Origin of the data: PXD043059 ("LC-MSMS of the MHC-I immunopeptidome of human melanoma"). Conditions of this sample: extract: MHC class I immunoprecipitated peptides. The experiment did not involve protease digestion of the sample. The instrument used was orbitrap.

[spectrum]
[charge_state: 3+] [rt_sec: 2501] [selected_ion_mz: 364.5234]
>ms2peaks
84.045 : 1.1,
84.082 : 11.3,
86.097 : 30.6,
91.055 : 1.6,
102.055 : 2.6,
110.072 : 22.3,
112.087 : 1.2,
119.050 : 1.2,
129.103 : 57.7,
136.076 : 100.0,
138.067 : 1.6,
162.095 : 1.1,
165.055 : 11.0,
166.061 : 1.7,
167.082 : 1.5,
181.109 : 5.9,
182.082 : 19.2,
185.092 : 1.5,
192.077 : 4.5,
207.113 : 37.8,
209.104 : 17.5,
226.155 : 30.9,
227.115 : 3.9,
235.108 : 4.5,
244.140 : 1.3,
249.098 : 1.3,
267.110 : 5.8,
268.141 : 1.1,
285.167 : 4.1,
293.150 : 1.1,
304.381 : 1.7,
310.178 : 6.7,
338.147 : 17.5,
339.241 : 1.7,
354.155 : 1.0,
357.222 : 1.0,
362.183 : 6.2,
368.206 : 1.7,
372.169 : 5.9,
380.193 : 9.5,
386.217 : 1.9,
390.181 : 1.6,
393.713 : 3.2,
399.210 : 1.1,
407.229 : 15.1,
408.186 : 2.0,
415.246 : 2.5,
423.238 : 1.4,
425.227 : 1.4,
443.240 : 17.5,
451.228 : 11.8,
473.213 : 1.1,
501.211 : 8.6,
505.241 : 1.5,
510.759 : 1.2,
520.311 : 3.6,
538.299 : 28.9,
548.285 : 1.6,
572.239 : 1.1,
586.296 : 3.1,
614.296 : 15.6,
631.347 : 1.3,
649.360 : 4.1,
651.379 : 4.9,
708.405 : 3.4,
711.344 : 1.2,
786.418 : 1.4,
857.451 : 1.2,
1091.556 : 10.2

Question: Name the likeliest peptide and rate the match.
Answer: AYAHELPKY
Confidence: 0.99

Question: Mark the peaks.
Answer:
84.045,imm(E-H2O)
84.082,imm(K-NH3)
86.097,imm(L/I)
102.055,imm(E)
110.072,imm(H)
136.076,imm(Y)
181.109,int. AH-CO
182.082,y1+
207.113,a2+
209.104,int. AH
226.155,int. PK
235.108,b2+
249.098,int. HE-H2O
267.110,int. HE
293.150,y2-NH3+
310.178,y2+
338.147,int. AHE
339.241,int. LPK
362.183,int. HEL-H2O
372.169,int. YAH
380.193,int. HEL
393.713,y6++
407.229,y3+
451.228,int. AHEL
501.211,int. YAHE
510.759,y8++
520.311,y4+
572.239,b5+
631.347,y5-H2O+
649.360,y5+
786.418,y6+
857.451,y7+
1091.556,parent+

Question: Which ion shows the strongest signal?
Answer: For m/z 136.076, the assignment is imm(Y): the immonium ion of tyrosine.